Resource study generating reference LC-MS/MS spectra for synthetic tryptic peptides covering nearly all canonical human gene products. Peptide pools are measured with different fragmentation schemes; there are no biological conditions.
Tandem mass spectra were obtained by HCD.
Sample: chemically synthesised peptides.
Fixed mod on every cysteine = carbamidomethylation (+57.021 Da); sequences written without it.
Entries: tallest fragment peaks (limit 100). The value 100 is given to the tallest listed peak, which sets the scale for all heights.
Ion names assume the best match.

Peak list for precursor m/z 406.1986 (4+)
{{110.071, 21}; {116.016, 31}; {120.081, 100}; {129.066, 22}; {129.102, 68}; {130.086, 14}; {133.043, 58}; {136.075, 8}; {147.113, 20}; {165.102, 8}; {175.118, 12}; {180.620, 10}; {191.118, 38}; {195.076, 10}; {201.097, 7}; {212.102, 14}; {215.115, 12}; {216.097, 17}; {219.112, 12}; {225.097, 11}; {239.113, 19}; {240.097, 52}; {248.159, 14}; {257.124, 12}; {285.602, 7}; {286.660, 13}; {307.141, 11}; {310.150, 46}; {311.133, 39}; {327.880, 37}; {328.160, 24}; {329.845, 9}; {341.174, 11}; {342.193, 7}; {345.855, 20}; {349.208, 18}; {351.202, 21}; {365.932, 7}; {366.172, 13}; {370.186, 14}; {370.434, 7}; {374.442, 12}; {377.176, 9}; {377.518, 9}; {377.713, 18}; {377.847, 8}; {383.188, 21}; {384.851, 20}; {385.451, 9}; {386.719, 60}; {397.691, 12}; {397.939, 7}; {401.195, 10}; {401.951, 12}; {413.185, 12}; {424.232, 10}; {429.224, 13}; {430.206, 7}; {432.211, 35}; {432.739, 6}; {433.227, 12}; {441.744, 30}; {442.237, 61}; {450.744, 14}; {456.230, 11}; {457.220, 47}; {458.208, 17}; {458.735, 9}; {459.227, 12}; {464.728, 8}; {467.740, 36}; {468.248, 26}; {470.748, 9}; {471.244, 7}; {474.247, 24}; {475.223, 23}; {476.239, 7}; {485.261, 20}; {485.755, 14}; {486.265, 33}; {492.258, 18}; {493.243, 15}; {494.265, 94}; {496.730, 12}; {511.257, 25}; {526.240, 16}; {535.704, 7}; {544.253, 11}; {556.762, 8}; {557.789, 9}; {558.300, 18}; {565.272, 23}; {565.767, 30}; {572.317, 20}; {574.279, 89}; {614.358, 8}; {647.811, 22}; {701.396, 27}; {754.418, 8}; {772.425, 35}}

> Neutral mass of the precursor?
From (m/z − 1.00728) × 4 we get 1620.765 Da.

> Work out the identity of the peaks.
Imm-H at 110.071 | Imm-F at 120.081 | y1-18 at 129.102 | y1-17 at 130.086 | Imm-C(cam) at 133.043 | y1 at 147.113 | internal-AF-28 at 191.118 | internal-SQ at 216.097 | internal-AF at 219.112 | b2-18 at 239.113 | b2-17 at 240.097 | y2 at 248.159 | b2 at 257.124 | b3-18 at 310.150 | b3-17 at 311.133 | b3 at 328.160 | y9^3 at 329.845 | y6-18^2 at 342.193 | y3 at 349.208 | y6^2 at 351.202 | y7-18^2 at 377.713 | y10^3 at 383.188 | y7^2 at 386.719 | internal-ASKH at 424.232 | y11^3 at 432.211 | y8-18^2 at 441.744 | y8-17^2 at 442.237 | y8^2 at 450.744 | b4-18 at 457.220 | b4-17 at 458.208 | y4-18 at 468.248 | b4 at 475.223 | y9-18^2 at 485.261 | y9-17^2 at 485.755 | y4 at 486.265 | y9^2 at 494.265 | y10-18^2 at 565.272 | y10-17^2 at 565.767 | y10^2 at 574.279 | y5 at 614.358 | y11^2 at 647.811 | y6 at 701.396 | y7-18 at 754.418 | y7 at 772.425

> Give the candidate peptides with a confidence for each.
- QQAFCSQASKHTTK (secure)

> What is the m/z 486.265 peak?
The m/z 486.265 peak is y4, meaning the last 4 residues (HTTK), charge 1+.